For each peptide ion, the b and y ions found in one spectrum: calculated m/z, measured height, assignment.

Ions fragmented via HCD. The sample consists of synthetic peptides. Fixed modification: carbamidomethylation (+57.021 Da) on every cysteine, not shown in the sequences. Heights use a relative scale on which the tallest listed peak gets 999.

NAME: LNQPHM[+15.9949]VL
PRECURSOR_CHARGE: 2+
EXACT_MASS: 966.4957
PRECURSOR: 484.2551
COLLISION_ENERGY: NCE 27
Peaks
132.102;140 [y1]
228.134;559 [b2]
231.170;70 [y2]
295.656;10 [b5 2+]
356.193;210 [b3]
369.174;140 [b6 2+]
370.692;30 [y6 2+]
378.206;120 [y3]
418.708;100 [b7 2+]
427.713;70 [y7 2+]
515.265;380 [y4]
590.305;40 [b5]
612.317;999 [y5]
737.340;110 [b6]
740.376;220 [y6]
836.408;70 [b7]
854.419;430 [y7]
$$$$

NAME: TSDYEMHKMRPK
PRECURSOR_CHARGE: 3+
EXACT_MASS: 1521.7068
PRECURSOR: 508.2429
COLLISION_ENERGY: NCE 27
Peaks
147.113;40 [y1]
189.087;150 [b2]
244.166;30 [y2]
304.114;20 [b3]
398.734;30 [y6 2+]
400.267;10 [y3]
464.254;80 [y7 2+]
528.776;50 [y8 2+]
531.307;60 [y4]
610.307;300 [y9 2+]
667.821;999 [y10 2+]
711.337;769 [y11 2+]
796.461;30 [y6]
927.502;20 [y7]
$$$$

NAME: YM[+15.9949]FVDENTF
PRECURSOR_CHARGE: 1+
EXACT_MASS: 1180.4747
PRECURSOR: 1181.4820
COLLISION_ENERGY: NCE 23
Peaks
311.106;340 [b2]
381.177;40 [y3]
458.174;430 [b3]
557.243;659 [b4]
625.246;100 [y5]
672.270;539 [b5]
724.315;190 [y6]
801.312;669 [b6]
871.383;450 [y7]
915.355;749 [b7]
1016.403;999 [b8]
$$$$

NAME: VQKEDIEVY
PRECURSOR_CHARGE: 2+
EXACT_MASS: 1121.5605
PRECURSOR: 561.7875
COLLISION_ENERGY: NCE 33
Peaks
182.081;999 [y1]
228.134;200 [b2]
281.150;270 [y2]
300.653;40 [b5 2+]
356.229;20 [b3]
421.716;140 [b7 2+]
448.224;40 [y7 2+]
485.272;70 [b4]
600.299;180 [b5]
713.383;190 [b6]
842.425;470 [b7]
895.441;719 [y7]
941.494;70 [b8]
1023.499;30 [y8]
$$$$

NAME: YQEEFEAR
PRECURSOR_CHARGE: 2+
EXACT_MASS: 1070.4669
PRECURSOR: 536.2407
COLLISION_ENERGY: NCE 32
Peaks
175.119;90 [y1]
246.156;310 [y2]
292.129;390 [b2]
375.199;120 [y3]
421.172;40 [b3]
454.709;20 [y7 2+]
522.267;240 [y4]
651.310;260 [y5]
780.352;999 [y6]
908.411;100 [y7]
$$$$

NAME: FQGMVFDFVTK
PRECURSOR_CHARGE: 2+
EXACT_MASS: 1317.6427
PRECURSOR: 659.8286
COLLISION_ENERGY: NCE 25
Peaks
147.113;30 [y1]
248.160;60 [y2]
276.134;529 [b2]
333.156;170 [b3]
347.229;20 [y3]
464.196;60 [b4]
494.297;60 [y4]
563.265;30 [b5]
586.294;60 [y10 2+]
609.324;60 [y5]
756.393;250 [y6]
855.461;230 [y7]
986.502;80 [y8]
1043.523;999 [y9]
1171.582;10 [y10]
$$$$

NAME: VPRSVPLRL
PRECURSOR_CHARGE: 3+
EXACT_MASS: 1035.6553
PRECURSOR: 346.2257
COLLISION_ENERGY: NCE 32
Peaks
132.102;30 [y1]
197.128;10 [b2]
220.634;40 [b4 2+]
249.674;160 [y4 2+]
288.203;150 [y2]
353.230;60 [b3]
401.287;250 [y3]
420.774;50 [y7 2+]
440.262;340 [b4]
469.301;999 [y8 2+]
498.340;639 [y4]
539.330;60 [b5]
597.408;20 [y5]
684.440;170 [y6]
$$$$

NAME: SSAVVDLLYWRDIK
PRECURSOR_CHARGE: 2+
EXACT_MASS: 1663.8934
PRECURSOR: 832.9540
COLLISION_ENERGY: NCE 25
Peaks
147.113;250 [y1]
260.197;999 [y2]
345.177;500 [b4]
717.404;250 [y5]
745.922;250 [y12 2+]
880.468;749 [y6]
993.552;500 [y7]
1106.636;500 [y8]
1221.663;500 [y9]
1320.731;250 [y10]
1405.711;749 [b12]
$$$$

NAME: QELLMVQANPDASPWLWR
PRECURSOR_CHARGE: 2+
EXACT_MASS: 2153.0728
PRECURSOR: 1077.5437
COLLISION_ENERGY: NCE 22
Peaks
175.119;111 [y1]
361.198;111 [y2]
371.193;111 [b3]
484.277;111 [b4]
714.385;222 [b6]
757.414;333 [y5]
842.444;111 [b7]
844.446;111 [y6]
913.481;222 [b8]
1027.524;333 [b9]
1127.563;999 [y9]
1241.606;444 [y10]
1312.643;333 [y11]
1397.673;111 [b13]
1440.702;555 [y12]
1539.770;222 [y13]
1670.811;222 [y14]
$$$$

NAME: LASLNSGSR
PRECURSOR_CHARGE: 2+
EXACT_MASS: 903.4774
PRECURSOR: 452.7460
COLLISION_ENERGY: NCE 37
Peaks
175.119;120 [y1]
185.128;380 [b2]
262.151;20 [y2]
272.160;120 [b3]
319.172;90 [y3]
406.204;220 [y4]
520.247;599 [y5]
633.331;210 [y6]
720.363;999 [y7]
791.401;500 [y8]
$$$$

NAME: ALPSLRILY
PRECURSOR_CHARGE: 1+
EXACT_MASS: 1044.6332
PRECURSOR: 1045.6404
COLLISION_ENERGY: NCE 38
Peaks
182.081;140 [y1]
185.128;120 [b2]
282.181;100 [b3]
295.165;30 [y2]
369.213;190 [b4]
482.297;80 [b5]
564.350;170 [y4]
638.398;999 [b6]
677.434;140 [y5]
751.482;160 [b7]
764.466;20 [y6]
861.519;260 [y7]
864.567;230 [b8]
974.603;40 [y8]
$$$$

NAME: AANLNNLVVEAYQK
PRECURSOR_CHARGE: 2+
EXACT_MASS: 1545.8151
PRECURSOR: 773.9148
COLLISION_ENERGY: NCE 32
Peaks
143.081;260 [b2]
147.113;120 [y1]
257.124;999 [b3]
275.171;250 [y2]
370.208;170 [b4]
438.235;410 [y3]
484.251;80 [b5]
509.272;500 [y4]
598.294;50 [b6]
638.314;500 [y5]
711.378;90 [b7]
737.383;739 [y6]
738.396;160 [y13 2+]
810.447;30 [b8]
836.451;649 [y7]
949.535;240 [y8]
1063.578;250 [y9]
1177.621;370 [y10]
1290.705;90 [y11]
1404.748;20 [y12]
$$$$